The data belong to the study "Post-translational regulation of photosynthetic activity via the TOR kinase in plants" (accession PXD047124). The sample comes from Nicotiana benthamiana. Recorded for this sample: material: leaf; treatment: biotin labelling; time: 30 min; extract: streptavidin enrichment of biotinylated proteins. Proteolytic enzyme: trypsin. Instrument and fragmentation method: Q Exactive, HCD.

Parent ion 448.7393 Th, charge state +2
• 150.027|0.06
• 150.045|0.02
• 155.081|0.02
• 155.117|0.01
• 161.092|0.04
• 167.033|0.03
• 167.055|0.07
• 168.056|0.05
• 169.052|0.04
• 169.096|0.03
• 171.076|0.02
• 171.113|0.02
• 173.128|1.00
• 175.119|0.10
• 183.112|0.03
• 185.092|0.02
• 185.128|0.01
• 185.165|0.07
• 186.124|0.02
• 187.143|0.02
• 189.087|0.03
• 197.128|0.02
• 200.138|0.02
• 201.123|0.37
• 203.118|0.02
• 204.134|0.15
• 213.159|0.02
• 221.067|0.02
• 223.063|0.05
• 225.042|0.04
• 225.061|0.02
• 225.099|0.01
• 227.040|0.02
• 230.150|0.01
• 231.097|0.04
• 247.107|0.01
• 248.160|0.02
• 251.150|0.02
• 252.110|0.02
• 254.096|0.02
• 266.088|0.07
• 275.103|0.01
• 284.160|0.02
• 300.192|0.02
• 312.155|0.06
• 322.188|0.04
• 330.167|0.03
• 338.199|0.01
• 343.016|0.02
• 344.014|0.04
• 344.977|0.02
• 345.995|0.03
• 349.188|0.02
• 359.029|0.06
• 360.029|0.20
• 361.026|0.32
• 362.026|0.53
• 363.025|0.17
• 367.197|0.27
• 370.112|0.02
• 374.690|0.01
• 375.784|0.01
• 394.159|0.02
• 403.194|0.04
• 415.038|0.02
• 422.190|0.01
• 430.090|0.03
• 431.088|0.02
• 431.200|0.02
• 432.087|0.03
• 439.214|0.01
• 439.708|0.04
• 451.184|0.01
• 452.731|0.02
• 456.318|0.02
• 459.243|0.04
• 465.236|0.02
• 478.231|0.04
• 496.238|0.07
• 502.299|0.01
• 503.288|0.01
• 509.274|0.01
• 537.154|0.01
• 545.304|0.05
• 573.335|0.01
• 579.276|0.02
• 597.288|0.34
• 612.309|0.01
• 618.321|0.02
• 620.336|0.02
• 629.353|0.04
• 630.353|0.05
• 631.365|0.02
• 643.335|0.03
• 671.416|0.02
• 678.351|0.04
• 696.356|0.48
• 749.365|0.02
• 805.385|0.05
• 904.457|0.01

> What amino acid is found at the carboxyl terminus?
It is lysine (K).

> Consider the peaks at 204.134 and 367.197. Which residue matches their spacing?
Delta = 163.063; match: tyrosine (Y) (residue mass 163.063).

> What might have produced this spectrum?
SLVTEYGK - very high, 99%

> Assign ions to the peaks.
173.128 -> a2, 183.112 -> b2-H2O, 185.165 -> internal LV-CO, 186.124 -> y2-H2O, 201.123 -> b2, 204.134 -> y2, 213.159 -> internal LV, 231.097 -> internal TE, 300.192 -> b3, 312.155 -> internal VTE-H2O, 330.167 -> internal VTE, 349.188 -> y3-H2O, 367.197 -> y3, 394.159 -> internal TEY, 451.184 -> internal TEYG, 478.231 -> y4-H2O, 496.238 -> y4, 579.276 -> y5-H2O, 597.288 -> y5, 678.351 -> y6-H2O, 696.356 -> y6

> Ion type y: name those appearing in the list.
y2, y3, y4, y5 and y6.

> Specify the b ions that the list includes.
b2 and b3.

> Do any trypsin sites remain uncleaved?
No.